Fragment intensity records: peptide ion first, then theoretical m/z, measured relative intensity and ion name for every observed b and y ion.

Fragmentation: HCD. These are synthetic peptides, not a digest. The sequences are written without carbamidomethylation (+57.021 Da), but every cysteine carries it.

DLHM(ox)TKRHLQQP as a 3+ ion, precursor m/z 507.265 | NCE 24
116.071/52 "y1"
229.118/2 "b2"
244.129/4 "y2"
366.177/4 "b3"
518.261/3 "b8^2+"
574.803/5 "b9^2+"
577.809/5 "y9^2+"
638.833/27 "b10^2+"
646.338/17 "y10^2+"
702.862/100 "b11^2+"

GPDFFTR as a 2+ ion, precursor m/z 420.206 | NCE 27
155.081/27 "b2"
175.119/8 "y1"
270.108/34 "b3"
276.167/14 "y2"
285.655/1 "y4^2+"
391.695/41 "y6^2+"
417.177/3 "b4"
423.235/46 "y3"
564.245/1 "b5"
570.303/58 "y4"
685.330/100 "y5"
782.383/1 "y6"

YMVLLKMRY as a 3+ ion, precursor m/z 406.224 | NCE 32
182.081/3 "y1"
295.111/11 "b2"
299.163/7 "y4^2+"
338.182/7 "y2"
355.705/15 "y5^2+"
394.180/5 "b3"
412.247/33 "y6^2+"
461.781/19 "y7^2+"
469.223/46 "y3"
518.296/2 "b8^2+"
527.301/22 "y8^2+"
597.318/79 "y4"
710.402/100 "y5"
823.486/83 "y6"
922.554/13 "y7"

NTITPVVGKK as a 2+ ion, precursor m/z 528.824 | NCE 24
147.113/4 "y1"
216.098/53 "b2"
314.213/2 "y6^2+"
329.182/19 "b3"
332.229/5 "y3"
364.737/3 "y7^2+"
421.279/12 "y8^2+"
430.230/19 "b4"
431.298/3 "y4"
471.803/17 "y9^2+"
627.419/48 "y6"
725.419/2 "b7"
728.466/100 "y7"
841.551/85 "y8"
942.598/2 "y9"

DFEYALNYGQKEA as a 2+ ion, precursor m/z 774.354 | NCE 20
219.098/13 "y2"
263.103/72 "b2"
347.193/43 "y3"
392.145/100 "b3"
475.251/7 "y4"
532.273/42 "y5"
555.209/37 "b4"
578.785/6 "y10^2+"
626.246/67 "b5"
643.307/14 "y11^2+"
665.309/20 "b11^2+"
695.336/34 "y6"
716.841/7 "y12^2+"
729.830/30 "b12^2+"
739.330/51 "b6"
809.379/57 "y7"
853.373/15 "b7"
922.463/48 "y8"
993.500/53 "y9"
1016.436/24 "b8"
1073.457/5 "b9"
1156.563/44 "y10"
1201.516/13 "b10"
1285.606/15 "y11"
1329.611/6 "b11"
1458.654/1 "b12"

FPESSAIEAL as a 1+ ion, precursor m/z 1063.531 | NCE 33
132.102/7 "y1"
203.139/5 "y2"
245.128/56 "b2"
332.182/4 "y3"
374.171/66 "b3"
461.203/42 "b4"
548.235/24 "b5"
619.272/100 "b6"
732.356/36 "b7"
861.399/29 "b8"
916.462/5 "y9"
932.436/13 "b9"

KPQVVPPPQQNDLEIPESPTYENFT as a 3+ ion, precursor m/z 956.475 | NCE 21
267.134/7 "y2"
381.177/2 "y3"
453.282/2 "b4"
552.350/34 "b5"
664.852/4 "b12^2+"
721.394/7 "b13^2+"
785.915/25 "b14^2+"
842.457/100 "b15^2+"
871.383/6 "y7"
955.505/4 "b17^2+"
958.415/5 "y8"
999.021/9 "b18^2+"
1098.071/5 "b20^2+"
1179.602/6 "b21^2+"
1184.511/44 "y10"
1244.124/9 "b22^2+"
1297.595/4 "y11"
1301.145/15 "b23^2+"
1683.906/5 "b15"

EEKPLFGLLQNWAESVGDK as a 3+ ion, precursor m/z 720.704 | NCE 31
147.113/18 "y1"
259.092/9 "b2"
319.161/25 "y3"
418.230/14 "y4"
457.753/12 "b8^2+"
505.262/38 "y5"
567.265/7 "y10^2+"
597.324/8 "b5"
634.304/42 "y6"
705.341/100 "y7"
744.393/8 "b6"
801.414/27 "b7"
891.421/54 "y8"
914.498/57 "b8"
951.510/15 "y17^2+"
1005.464/65 "y9"
1027.582/11 "b9"
1133.522/26 "y10"
1155.641/11 "b10"